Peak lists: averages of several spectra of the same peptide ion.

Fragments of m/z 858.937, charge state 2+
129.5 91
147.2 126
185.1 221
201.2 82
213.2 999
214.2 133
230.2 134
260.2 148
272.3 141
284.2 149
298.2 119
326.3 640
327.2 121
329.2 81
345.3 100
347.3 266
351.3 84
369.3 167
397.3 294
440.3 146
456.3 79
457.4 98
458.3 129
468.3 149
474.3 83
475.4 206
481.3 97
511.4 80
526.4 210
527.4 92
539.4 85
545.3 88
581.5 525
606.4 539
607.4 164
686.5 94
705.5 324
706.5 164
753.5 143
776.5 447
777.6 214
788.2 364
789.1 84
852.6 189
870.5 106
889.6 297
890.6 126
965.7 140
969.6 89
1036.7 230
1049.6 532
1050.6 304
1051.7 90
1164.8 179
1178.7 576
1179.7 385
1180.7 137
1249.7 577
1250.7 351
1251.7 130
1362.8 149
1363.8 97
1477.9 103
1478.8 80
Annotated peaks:
* 147.2 = y1+
* 260.2 = y2+
* 347.3 = y3+
* 475.4 = y4+
* 606.4 = y5+
* 705.5 = y6+
* 776.5 = y7+
* 889.6 = y8+
* 1049.6 = y9+
* 1178.7 = y10+
* 1249.7 = y11+
* 1362.8 = y12+
* 1477.9 = y13+
* 788.2 = y14++
* 468.3 = b5+
* 539.4 = b6+
* 329.2 = y3-H2O+
* 457.4 = y4-H2O+
* 458.3 = y4-NH3+
* 440.3 = a5+
* 511.4 = a6+
* 607.4 = y5+ isotope
* 706.5 = y6+ isotope
* 777.6 = y7+ isotope
* 890.6 = y8+ isotope
* 1050.6 = y9+ isotope
* 1179.7 = y10+ isotope
* 1250.7 = y11+ isotope
* 1363.8 = y12+ isotope
* 1478.8 = y13+ isotope
First choice: AAPDLAEC(cam)LAVMQSLK - 99%
Modifications: carbamidomethylation on C8
Molecular formula: C73H125N19O24S2
Theoretical neutral mass: 1715.8586 Da
Explained intensity: 54%

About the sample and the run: The sample under study is from Zea mays. Precursor fragmentation: HCD. Fragment m/z values are accurate only to about 0.5.